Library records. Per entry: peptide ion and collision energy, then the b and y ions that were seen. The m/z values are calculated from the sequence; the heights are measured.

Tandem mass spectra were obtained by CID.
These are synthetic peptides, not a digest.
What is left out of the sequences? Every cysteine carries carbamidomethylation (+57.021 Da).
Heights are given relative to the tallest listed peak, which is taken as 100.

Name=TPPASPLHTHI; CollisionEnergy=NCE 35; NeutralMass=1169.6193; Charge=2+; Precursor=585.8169
Product m/z, height, ion
199.11, 10, b2
269.16, 3, y2
296.16, 2, b3
359.21, 1, y6^2
367.20, 4, b4
370.21, 4, y3
401.22, 1, b8^2
402.72, 2, y7^2
438.24, 1, y8^2
454.23, 7, b5
486.77, 86, y9^2
507.27, 7, y4
520.27, 23, b10^2
535.29, 48, y10^2
551.28, 1, b6
620.35, 1, y5
664.37, 2, b7
717.40, 24, y6
801.43, 5, b8
804.44, 16, y7
875.47, 10, y8
902.47, 4, b9
972.53, 100, y9
1039.53, 1, b10
1069.58, 1, y10

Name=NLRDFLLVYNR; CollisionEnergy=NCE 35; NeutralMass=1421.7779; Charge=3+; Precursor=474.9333
Product m/z, height, ion
175.12, 1, y1
226.62, 1, y3^2
228.13, 1, b2
250.13, 1, b4^2
276.15, 25, y4^2
289.16, 9, y2
332.69, 28, y5^2
380.21, 24, b6^2
384.24, 1, b3
389.23, 2, y6^2
436.75, 53, b7^2
452.23, 100, y3
462.77, 1, y7^2
486.29, 44, b8^2
499.26, 1, b4
520.28, 1, y8^2
551.29, 72, y4
567.82, 10, b9^2
598.33, 4, y9^2
624.84, 1, b10^2
646.33, 5, b5
664.38, 27, y5
759.41, 32, b6
777.46, 1, y6
872.50, 28, b7
924.53, 1, y7
971.57, 1, b8

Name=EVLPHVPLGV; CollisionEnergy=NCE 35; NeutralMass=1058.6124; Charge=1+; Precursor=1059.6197
Product m/z, height, ion
342.20, 1, b3
385.24, 3, y4
439.26, 1, b4
484.31, 3, y5
576.31, 13, b5
621.37, 2, y6
675.38, 100, b6
718.42, 27, y7
772.44, 1, b7
831.51, 5, y8
885.52, 5, b8
930.58, 3, y9
942.54, 11, b9

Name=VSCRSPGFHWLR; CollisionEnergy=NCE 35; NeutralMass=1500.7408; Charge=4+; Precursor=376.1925
Product m/z, height, ion
175.12, 19, y1
187.11, 61, b2
204.45, 2, y4^3
237.64, 16, y3^2
252.12, 11, b4^2
253.47, 2, y5^3
272.48, 14, y6^3
288.20, 26, y2
295.64, 28, b5^2
304.83, 32, y7^3
306.17, 28, y4^2
343.50, 53, b9^3
347.14, 11, b3
379.71, 3, y5^2
385.88, 31, y9^3
405.52, 8, b10^3
408.22, 34, y6^2
443.22, 9, b11^3
446.21, 4, b8^2
456.75, 100, y7^2
474.28, 58, y3
500.26, 18, y8^2
503.24, 3, b4
514.74, 26, b9^2
578.31, 5, y9^2
590.27, 7, b5
607.78, 1, b10^2
611.34, 12, y4
664.32, 1, b11^2
687.32, 1, b6
744.35, 1, b7
758.41, 1, y5
815.43, 1, y6
891.41, 1, b8

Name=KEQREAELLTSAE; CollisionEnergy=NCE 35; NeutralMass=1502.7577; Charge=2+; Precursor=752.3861
Product m/z, height, ion
219.10, 3, y2
258.14, 2, b2
306.13, 3, y3
386.20, 1, b3
407.18, 14, y4
436.22, 2, b7^2
492.76, 11, b8^2
520.26, 14, y5
542.30, 4, b4
549.30, 33, b9^2
559.79, 1, y10^2
599.82, 58, b10^2
623.82, 1, y11^2
633.35, 7, y6
643.34, 45, b11^2
671.35, 9, b5
678.86, 100, b12^2
688.34, 8, y12^2
742.38, 8, b6
762.39, 1, y7
833.43, 1, y8
871.43, 27, b7
962.47, 1, y9
984.51, 44, b8
1097.59, 70, b9
1118.57, 2, y10
1198.64, 9, b10
1246.63, 9, y11
1285.67, 1, b11
1356.71, 1, b12
1375.67, 8, y12

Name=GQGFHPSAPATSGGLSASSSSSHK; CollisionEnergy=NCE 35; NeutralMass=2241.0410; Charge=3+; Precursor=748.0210
Product m/z, height, ion
243.11, 1, b3
264.12, 1, b5^2
273.14, 1, y5^2
284.17, 1, y2
356.16, 1, b7^2
360.17, 2, y7^2
371.20, 3, y3
390.18, 1, b4
395.69, 2, y8^2
439.20, 11, y9^2
440.21, 2, b9^2
458.24, 7, y4
475.73, 1, b10^2
495.75, 8, y10^2
524.26, 7, y11^2
526.25, 4, b11^2
527.24, 24, b5
545.27, 12, y5
552.77, 8, y12^2
569.77, 4, b12^2
596.28, 12, y13^2
598.28, 7, b13^2
624.29, 2, b6
626.79, 37, b14^2
632.30, 28, y6
646.81, 7, y14^2
682.33, 3, y15^2
683.33, 35, b15^2
711.32, 2, b7
719.33, 65, y7
726.85, 15, b16^2
730.85, 27, y16^2
762.37, 7, b17^2
766.37, 5, y17^2
782.36, 14, b8
790.37, 53, y8
805.88, 10, b18^2
809.89, 3, y18^2
849.40, 11, b19^2
858.41, 78, y19^2
877.40, 100, y9
879.41, 8, b9
892.91, 2, b20^2
926.94, 20, y20^2
936.43, 3, b21^2
950.45, 14, b10
979.95, 1, b22^2
990.49, 11, y10
1000.48, 1, y21^2
1047.51, 13, y11
1048.47, 25, b23^2
1051.50, 11, b11
1104.53, 14, y12
1138.53, 6, b12
1191.56, 7, y13
1195.55, 6, b13
1252.57, 11, b14
1292.61, 1, y14
1363.64, 1, y15
1365.65, 5, b15
1452.69, 1, b16
1460.70, 1, y16
1523.72, 1, b17
1531.73, 1, y17
1610.76, 1, b18
1618.77, 1, y18

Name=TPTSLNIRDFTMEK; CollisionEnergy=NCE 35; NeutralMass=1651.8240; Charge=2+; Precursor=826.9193
Product m/z, height, ion
276.16, 12, y2
300.16, 3, b3
387.19, 6, b4
407.20, 23, y3
442.25, 2, b8^2
463.72, 3, y7^2
499.77, 5, b9^2
500.27, 6, b5
508.24, 21, y4
520.27, 1, y8^2
573.30, 9, b10^2
577.29, 4, y9^2
614.31, 4, b6
623.82, 8, b11^2
633.83, 11, y10^2
655.31, 89, y5
677.35, 23, y11^2
689.35, 15, b12^2
727.87, 74, y12^2
753.87, 21, b13^2
770.34, 27, y6
776.40, 52, y13^2
883.50, 18, b8
926.44, 37, y7
998.53, 100, b9
1039.52, 21, y8
1145.59, 27, b10
1153.57, 39, y9
1246.64, 27, b11
1266.65, 15, y10
1353.68, 16, y11
1377.68, 38, b12
1454.73, 13, y12
1506.73, 41, b13

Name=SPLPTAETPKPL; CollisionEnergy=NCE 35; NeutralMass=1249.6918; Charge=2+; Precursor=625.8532
Product m/z, height, ion
185.09, 2, b2
229.15, 23, y2
298.18, 22, b3
342.70, 1, y6^2
357.25, 2, y3
378.22, 1, y7^2
395.23, 1, b4
428.74, 1, y8^2
454.30, 13, y4
477.27, 27, y9^2
496.28, 3, b5
533.81, 53, y10^2
555.35, 12, y5
560.31, 4, b11^2
567.31, 4, b6
582.34, 4, y11^2
684.39, 7, y6
696.36, 7, b7
755.43, 6, y7
797.40, 12, b8
856.48, 7, y8
894.46, 1, b9
953.53, 100, y9
1022.55, 27, b10
1066.61, 6, y10
1119.60, 1, b11

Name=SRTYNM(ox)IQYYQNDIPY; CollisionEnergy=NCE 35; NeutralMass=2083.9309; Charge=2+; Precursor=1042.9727
Product m/z, height, ion
345.19, 1, b3
392.22, 2, y3
507.24, 1, y4
508.25, 2, b4
587.27, 1, b9^2
621.29, 2, y5
622.29, 2, b5
668.80, 2, b10^2
749.35, 6, y6
769.33, 4, b6
847.37, 41, b13^2
882.41, 12, b7
903.91, 100, b14^2
912.41, 9, y7
952.44, 10, b15^2
999.46, 8, y15^2
1010.47, 27, b8
1075.47, 2, y8
1173.54, 22, b9
1203.53, 4, y9
1316.62, 1, y10
1336.60, 13, b10
1463.65, 1, y11
1464.66, 8, b11
1577.69, 1, y12
1578.70, 3, b12
1693.73, 5, b13
1740.76, 1, y13
1806.81, 98, b14
1841.81, 2, y14

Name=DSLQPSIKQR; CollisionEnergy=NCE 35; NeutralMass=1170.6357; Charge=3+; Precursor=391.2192
Product m/z, height, ion
175.12, 10, y1
203.07, 12, b2
216.14, 1, y3^2
272.68, 1, y4^2
303.18, 1, y2
316.15, 3, b3
316.20, 3, y5^2
364.72, 57, y6^2
428.75, 55, y7^2
431.27, 1, y3
435.24, 1, b8^2
444.21, 3, b4
485.30, 100, y8^2
499.27, 1, b9^2
528.81, 2, y9^2
541.26, 1, b5
544.36, 1, y4
628.29, 1, b6
728.44, 1, y6